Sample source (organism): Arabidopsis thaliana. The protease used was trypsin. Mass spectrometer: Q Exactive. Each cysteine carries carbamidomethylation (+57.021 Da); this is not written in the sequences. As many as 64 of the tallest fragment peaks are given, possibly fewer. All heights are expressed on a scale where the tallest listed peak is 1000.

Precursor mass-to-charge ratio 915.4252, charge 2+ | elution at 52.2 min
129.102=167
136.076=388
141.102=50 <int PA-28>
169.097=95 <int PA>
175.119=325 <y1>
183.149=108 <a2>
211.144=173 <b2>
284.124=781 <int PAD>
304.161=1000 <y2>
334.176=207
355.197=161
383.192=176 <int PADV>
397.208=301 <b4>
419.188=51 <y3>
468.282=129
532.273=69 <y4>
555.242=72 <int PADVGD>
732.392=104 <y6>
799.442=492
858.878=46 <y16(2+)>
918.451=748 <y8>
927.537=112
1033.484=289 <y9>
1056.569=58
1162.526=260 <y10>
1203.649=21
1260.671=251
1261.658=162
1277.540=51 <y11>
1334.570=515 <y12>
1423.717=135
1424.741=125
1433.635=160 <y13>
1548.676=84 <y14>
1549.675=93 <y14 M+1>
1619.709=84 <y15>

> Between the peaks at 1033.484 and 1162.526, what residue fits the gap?
The residue matching the gap of 129.042 is glutamate (E), residue mass 129.043.

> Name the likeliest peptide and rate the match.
{"LPADVGDEN(+0.98)GETVIDER": "99%"}

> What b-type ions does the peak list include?
b2 and b4.

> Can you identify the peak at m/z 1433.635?
The peak at m/z 1433.635 belongs to y13, i.e. the last 13 residues (VGDENGETVIDER), charge 1+.